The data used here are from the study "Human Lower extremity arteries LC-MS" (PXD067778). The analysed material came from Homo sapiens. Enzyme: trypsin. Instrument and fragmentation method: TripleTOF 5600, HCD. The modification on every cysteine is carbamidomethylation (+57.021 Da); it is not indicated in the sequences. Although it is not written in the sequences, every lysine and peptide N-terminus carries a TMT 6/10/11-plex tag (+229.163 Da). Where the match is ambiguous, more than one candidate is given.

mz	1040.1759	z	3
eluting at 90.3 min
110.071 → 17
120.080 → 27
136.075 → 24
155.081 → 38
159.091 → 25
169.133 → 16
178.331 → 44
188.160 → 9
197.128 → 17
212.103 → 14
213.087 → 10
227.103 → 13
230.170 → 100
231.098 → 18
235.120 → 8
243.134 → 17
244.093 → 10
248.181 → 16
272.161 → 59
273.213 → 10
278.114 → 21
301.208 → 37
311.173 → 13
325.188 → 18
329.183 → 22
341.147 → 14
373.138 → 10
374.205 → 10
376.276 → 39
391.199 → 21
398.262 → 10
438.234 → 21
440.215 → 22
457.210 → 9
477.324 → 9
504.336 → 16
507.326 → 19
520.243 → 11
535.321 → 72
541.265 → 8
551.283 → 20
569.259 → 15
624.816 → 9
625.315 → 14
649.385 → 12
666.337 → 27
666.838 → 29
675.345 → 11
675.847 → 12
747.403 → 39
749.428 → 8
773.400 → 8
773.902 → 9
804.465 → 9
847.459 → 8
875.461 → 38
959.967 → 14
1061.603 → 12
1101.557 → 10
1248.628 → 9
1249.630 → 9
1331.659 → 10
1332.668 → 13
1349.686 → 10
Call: APHPDQPEFTPVQDELEAMELWGPGV
Confidence: 90%
Chemical formula: C138[13C]4H209N32[15N]O44S; Mass error: +3.3 ppm; Order taken from the database: P4-D5, P7-E8, P11-V12, Q13-W22, P24-V26
Interpreted peaks:
110.071,immonium H
120.080,immonium F
155.081,internal-GP
159.091,immonium W
169.133,internal-PV-CO
197.128,internal-PV
212.103,internal-GPG
213.087,internal-PD
227.103,internal-PE
230.170,whole tag
235.120,internal-PH
243.134,internal-EL
244.093,internal-DQ
272.161,y3
273.213,a1
301.208,b1
311.173,y4-H2O
325.188,internal-PVQ
329.183,y4
341.147,internal-PDQ
373.138,internal-QDE
374.205,b5++
398.262,b2
438.234,b6++
440.215,internal-PVQD
507.326,a3
535.321,b3
551.283,b8++
569.259,internal-PVQDE
624.816,b9++
625.315,b9++ M+1
666.337,b10-H2O++
666.838,b10-H2O++ M+1
675.345,b10++
675.847,b10++ M+1
747.403,b5
773.400,b12++
773.902,b12++ M+1
875.461,b6
1101.557,b8
1248.628,b9
1249.630,b9 M+1
1331.659,b10-H2O
1332.668,b10-H2O M+1
1349.686,b10